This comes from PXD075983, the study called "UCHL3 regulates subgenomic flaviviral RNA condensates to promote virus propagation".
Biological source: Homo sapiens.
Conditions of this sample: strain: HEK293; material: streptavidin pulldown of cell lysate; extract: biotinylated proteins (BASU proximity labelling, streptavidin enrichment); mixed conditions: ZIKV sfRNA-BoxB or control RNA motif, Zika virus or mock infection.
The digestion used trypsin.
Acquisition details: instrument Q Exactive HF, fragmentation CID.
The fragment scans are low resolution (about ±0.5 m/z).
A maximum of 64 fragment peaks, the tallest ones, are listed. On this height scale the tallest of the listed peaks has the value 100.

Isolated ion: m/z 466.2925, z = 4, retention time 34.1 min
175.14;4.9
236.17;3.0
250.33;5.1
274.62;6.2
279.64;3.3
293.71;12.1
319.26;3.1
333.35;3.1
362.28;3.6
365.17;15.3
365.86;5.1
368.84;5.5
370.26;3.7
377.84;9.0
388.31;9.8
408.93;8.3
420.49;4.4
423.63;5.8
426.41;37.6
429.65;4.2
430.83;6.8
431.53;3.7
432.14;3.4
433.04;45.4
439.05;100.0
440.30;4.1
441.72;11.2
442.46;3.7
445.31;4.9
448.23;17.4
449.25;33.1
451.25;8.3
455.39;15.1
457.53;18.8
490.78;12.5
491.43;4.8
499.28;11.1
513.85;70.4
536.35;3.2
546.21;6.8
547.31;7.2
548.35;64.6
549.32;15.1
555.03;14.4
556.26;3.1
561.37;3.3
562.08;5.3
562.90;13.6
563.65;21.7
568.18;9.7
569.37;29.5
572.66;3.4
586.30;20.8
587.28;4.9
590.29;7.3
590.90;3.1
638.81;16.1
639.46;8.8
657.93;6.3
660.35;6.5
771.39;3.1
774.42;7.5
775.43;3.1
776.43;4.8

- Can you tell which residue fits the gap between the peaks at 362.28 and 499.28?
  The match is histidine (H): gap 137.00, residue mass 137.06.

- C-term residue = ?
  Lysine (K).

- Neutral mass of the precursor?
  Multiplying (m/z − 1.00728) by 4 gives a neutral mass of 1861.141 Da.

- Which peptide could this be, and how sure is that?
  (+304.21)-GHSPAQK(+304.21)PK(+304.21) (0.99)

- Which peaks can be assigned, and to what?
  b3^2+ at 293.71, b1 at 362.28, b5^2+ at 377.84, y6^3+ at 426.41, b7^3+ at 439.05, b6^2+ at 441.72, y1 at 451.25, y7^3+ at 455.39, y3^2+ at 490.78, b2 at 499.28, y2 at 548.35, y2 M+1 at 549.32, y4^2+ at 555.03, b3-H2O at 568.18, b3 at 586.30, b3 M+1 at 587.28, y6^2+ at 638.81, b7^2+ at 657.93

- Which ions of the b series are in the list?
  b1, b2, b3, b5, b6 and b7.